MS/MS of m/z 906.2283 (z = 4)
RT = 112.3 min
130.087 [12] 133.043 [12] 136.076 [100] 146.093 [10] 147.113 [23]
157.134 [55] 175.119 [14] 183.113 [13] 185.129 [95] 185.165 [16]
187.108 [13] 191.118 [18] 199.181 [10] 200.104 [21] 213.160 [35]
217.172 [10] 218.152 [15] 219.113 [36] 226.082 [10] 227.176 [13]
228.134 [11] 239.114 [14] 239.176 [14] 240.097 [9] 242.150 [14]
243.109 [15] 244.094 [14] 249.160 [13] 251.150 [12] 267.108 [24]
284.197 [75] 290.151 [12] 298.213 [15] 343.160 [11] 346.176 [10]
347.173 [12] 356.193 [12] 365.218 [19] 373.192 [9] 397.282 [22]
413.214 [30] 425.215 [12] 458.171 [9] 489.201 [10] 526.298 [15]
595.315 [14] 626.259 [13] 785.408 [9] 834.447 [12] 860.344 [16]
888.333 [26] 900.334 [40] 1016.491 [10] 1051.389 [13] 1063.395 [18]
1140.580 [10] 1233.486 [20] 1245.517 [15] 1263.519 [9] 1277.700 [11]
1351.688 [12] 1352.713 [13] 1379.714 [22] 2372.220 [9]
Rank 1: ALVLIAFAQYLQQC(+57.02)PFEDHVKLVNEVTEFAK as its M+1 isotope
Confidence: probable
Mods: carbamidomethylation on C14 | Elemental formula: C168H258N40O47S | Calculated mass: 3619.8749 Da | Matched intensity: 44% | Bonds covered: 8 of 30 | From protein: Albumin (ALB, P02768) | Organism: Homo sapiens | Observed mass: 3620.884 Da (M+1 peak) | Stretches of unproven order: A1-L2, I5-V20, K21-V26, T27-E28
Ions assigned:
130.087,y1-17
133.043,imm C(cam)
136.076,imm Y
147.113,y1
157.134,a2
183.113,y3(2+)
185.129,b2
218.152,y2
284.197,b3
290.151,internal AFA
298.213,internal LIA
343.160,internal VNE
347.173,internal FAQ
365.218,y3
397.282,b4
489.201,internal PFED
595.315,y5
626.259,internal PFEDH
1277.700,y11

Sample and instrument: The analysed material came from Homo sapiens. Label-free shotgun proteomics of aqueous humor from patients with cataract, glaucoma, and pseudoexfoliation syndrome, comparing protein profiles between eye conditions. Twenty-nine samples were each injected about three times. Sample conditions: material: aqueous humor; method: label-free shotgun LC-MS/MS, Q Exactive. Protease used: trypsin. Tandem mass spectra were obtained by HCD.